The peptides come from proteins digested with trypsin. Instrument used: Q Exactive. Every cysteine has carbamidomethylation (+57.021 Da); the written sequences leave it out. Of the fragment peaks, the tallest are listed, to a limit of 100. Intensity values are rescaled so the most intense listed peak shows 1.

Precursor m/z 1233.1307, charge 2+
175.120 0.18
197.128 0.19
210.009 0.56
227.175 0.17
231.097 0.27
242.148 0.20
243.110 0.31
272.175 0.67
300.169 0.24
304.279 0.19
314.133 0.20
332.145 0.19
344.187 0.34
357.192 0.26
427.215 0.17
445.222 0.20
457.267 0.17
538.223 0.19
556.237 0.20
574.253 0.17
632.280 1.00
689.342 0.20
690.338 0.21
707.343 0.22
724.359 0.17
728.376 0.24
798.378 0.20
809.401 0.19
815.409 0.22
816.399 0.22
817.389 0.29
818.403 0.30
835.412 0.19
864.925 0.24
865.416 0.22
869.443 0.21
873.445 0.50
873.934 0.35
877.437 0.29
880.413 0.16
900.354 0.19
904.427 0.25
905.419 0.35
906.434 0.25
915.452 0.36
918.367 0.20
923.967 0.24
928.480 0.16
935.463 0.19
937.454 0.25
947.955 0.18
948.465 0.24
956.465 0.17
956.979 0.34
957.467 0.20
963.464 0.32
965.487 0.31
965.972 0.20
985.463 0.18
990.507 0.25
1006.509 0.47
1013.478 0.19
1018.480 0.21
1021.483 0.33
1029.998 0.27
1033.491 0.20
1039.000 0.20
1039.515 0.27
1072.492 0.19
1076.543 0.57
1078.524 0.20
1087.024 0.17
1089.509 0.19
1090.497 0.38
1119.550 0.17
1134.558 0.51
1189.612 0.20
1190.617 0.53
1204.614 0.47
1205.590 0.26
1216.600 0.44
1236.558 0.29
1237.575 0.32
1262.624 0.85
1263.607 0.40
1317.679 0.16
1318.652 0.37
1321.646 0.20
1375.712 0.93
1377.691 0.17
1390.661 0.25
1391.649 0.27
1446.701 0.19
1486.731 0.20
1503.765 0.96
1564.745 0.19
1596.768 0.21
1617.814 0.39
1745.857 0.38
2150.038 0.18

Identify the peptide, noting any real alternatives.
- WIGAAEQLHQQLQNQTTELLGS (very strong, 99%)

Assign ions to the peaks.
242.15 -> IGA internal, 272.18 -> a2, 300.17 -> b2, 314.13 -> TTE-H2O internal, 332.15 -> TTE internal, 357.19 -> b3, 457.27 -> TELL internal, 809.40 -> b14++, 864.93 -> b15-NH3++, 869.44 -> b8, 873.45 -> b15++, 915.45 -> b16-NH3++, 923.97 -> b16++, 965.49 -> b17-H2O++, 965.97 -> b17-NH3++, 1006.51 -> b9, 1030.00 -> b18-H2O++, 1039.00 -> b18++, 1087.02 -> b19-NH3++, 1134.56 -> b10, 1262.62 -> b11, 1375.71 -> b12, 1486.73 -> b13-NH3, 1503.77 -> b13, 1596.77 -> y14, 1617.81 -> b14, 1745.86 -> b15

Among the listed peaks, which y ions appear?
y14.

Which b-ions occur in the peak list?
b2, b3, b8, b9, b10, b11, b12, b13, b14, b15, b16 and b18.